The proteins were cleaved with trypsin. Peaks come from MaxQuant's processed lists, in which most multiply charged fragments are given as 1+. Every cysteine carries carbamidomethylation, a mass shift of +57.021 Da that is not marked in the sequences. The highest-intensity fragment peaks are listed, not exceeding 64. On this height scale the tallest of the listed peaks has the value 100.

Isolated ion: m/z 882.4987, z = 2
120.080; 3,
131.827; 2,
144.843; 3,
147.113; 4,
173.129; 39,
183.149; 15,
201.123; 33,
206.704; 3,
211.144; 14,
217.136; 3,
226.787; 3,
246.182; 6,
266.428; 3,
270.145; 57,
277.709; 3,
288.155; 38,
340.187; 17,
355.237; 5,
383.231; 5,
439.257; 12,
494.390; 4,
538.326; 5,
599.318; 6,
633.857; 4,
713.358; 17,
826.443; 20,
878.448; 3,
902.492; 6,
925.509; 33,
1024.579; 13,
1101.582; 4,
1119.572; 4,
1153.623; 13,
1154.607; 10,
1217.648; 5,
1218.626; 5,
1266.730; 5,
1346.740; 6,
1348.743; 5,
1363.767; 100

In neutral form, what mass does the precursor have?
1762.983 Da [(m/z − 1.00728) × 2].

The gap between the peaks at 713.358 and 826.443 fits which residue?
They sit 113.085 apart, and that matches leucine or isoleucine (L/I) (residue mass 113.084).

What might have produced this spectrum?
SISLPLEVVLNHSEVK (confidence 0.99)

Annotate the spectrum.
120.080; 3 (?),
131.827; 2 (?),
144.843; 3 (?),
147.113; 4 (y(1)),
173.129; 39 (a(2)),
183.149; 15 (internal-LP-CO),
201.123; 33 (b(2)),
206.704; 3 (?),
211.144; 14 (internal-LP),
217.136; 3 (?),
226.787; 3 (?),
246.182; 6 (y(2)),
266.428; 3 (?),
270.145; 57 (b(3)-H2O),
277.709; 3 (?),
288.155; 38 (b(3)),
340.187; 17 (internal-PLE),
355.237; 5 (?),
383.231; 5 (b(4)-H2O),
439.257; 12 (internal-PLEV),
494.390; 4 (?),
538.326; 5 (internal-PLEVV),
599.318; 6 (y(5)),
633.857; 4 (y(11)++),
713.358; 17 (y(6)),
826.443; 20 (y(7)),
878.448; 3 (?),
902.492; 6 (?),
925.509; 33 (y(8)),
1024.579; 13 (y(9)),
1101.582; 4 (?),
1119.572; 4 (?),
1153.623; 13 (y(10)),
1154.607; 10 (?),
1217.648; 5 (?),
1218.626; 5 (?),
1266.730; 5 (?),
1346.740; 6 (y(12)-NH3),
1348.743; 5 (?),
1363.767; 100 (y(12))

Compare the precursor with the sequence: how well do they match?
Using the theoretical m/z of 882.4987, one obtains an error of 0.0 ppm.

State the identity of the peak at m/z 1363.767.
You are looking at y(12) at m/z 1363.767, which corresponds to the last 12 residues (PLEVVLNHSEVK), charge 1+.

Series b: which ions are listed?
b2 and b3.

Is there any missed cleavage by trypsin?
There are none.